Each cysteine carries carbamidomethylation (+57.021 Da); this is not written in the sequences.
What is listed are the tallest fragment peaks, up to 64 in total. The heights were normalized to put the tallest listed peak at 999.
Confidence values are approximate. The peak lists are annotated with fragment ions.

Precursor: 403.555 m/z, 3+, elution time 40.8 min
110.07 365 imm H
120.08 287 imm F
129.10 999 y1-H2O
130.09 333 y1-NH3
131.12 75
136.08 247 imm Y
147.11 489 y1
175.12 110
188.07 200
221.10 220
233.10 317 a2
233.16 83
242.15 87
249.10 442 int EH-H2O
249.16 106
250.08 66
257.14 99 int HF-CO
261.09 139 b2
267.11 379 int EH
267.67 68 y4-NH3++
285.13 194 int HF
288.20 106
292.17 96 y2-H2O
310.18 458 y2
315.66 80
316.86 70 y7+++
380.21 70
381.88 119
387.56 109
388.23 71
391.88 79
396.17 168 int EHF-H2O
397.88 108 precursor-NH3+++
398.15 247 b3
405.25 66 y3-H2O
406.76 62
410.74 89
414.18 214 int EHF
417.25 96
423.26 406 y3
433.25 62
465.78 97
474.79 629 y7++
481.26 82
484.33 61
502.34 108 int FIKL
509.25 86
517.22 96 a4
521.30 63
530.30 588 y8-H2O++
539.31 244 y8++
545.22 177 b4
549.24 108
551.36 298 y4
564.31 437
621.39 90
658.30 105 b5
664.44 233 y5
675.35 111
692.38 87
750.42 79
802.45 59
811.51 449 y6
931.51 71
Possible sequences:
* MEHFIKLYK, very strong
Formula: C58H89N13O13S
Calculated mass: 1207.6424 Da
Neutral mass: 1207.643 Da
Order not fixed by the main ion series: none

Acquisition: Sample: Homo sapiens. Fragmentation technique: HCD.